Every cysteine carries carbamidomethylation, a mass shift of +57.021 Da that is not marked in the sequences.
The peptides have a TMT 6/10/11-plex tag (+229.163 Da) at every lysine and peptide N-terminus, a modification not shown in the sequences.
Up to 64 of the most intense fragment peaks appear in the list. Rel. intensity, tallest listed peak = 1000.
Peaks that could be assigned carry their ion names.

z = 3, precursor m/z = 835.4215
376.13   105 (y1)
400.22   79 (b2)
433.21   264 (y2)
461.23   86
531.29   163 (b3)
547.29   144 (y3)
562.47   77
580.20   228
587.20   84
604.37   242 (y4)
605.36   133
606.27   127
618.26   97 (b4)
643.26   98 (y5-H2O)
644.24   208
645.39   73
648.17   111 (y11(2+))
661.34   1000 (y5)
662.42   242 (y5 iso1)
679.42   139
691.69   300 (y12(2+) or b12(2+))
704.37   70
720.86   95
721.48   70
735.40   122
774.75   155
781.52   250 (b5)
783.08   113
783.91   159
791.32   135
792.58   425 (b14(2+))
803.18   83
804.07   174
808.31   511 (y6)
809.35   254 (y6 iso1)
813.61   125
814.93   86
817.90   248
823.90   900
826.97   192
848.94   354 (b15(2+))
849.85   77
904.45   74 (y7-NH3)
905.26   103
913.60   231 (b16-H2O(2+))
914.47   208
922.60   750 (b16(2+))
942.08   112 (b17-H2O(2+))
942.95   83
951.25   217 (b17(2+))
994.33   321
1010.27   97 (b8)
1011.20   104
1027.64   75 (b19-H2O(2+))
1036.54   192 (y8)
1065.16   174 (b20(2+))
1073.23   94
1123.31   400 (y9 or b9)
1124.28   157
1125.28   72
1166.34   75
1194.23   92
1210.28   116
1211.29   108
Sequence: AVMSYGGDLSNGSDLFGGNGK
ID confidence: 99%
Formula: C102[13C]8H172N26[15N]2O36S | Error: +0.3 ppm | Backbone bonds with an ion: 14 of 20 | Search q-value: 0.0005 | Protein: Keratin, type I cytoskeletal 20 (Krt20, Q9D312) | Location: 58-78 | Organism: Mus musculus | Observed mass: 2503.243 Da

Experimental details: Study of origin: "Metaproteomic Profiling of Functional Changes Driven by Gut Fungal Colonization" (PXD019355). Derived from Mus musculus. Digestion of the proteins employed trypsin. The peptide ions were fragmented by CID; the mass spectrometer was Orbitrap Fusion Lumos. Expect fragment mass errors of up to 0.5 m/z.